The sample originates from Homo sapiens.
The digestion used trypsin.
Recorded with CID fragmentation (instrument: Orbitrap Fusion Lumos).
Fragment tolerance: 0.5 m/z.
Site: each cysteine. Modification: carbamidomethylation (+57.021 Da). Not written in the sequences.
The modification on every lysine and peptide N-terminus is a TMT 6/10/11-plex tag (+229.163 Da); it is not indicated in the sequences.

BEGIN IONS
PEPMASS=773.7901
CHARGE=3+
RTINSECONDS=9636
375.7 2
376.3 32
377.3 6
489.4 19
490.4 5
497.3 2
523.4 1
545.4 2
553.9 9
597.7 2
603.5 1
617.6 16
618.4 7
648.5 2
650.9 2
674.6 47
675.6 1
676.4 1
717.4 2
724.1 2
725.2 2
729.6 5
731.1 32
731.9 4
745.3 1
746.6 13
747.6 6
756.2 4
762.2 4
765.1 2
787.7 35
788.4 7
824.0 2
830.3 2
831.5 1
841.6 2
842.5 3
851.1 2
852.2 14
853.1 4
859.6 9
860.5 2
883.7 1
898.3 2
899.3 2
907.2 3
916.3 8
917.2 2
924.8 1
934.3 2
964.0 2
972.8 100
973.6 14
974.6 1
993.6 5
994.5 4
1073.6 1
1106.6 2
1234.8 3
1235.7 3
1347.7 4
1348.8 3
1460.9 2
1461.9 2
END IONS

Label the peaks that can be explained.
376.3 [y1], 489.4 [y2], 617.6 [y3], 746.6 [y4], 859.6 [y5], 993.6 [b7], 1106.6 [b8], 553.9 [b8(2+)], 1234.8 [b9], 1347.7 [b10], 674.6 [b10(2+)], 1460.9 [b11], 731.1 [b11(2+)], 787.7 [b12(2+)], 852.2 [b13(2+)], 916.3 [b14(2+)], 841.6 [y5-H2O], 907.2 [b14-H2O(2+)], 972.8 [b15(2+) or y6], 377.3 [y1+i], 490.4 [y2+i], 618.4 [y3+i], 747.6 [y4+i], 860.5 [y5+i], 994.5 [b7+i], 1235.7 [b9+i], 1348.8 [b10+i], 1461.9 [b11+i]

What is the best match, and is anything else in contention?
1) LTEADAYLQILIEQLK: firm

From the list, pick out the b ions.
b7, b8, b9, b10, b11, b12, b13 and b14.

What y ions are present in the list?
y1, y2, y3, y4 and y5.

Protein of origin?
Oxysterol-binding protein-related protein 9 (OSBPL9, Q96SU4), residues 123 to 138.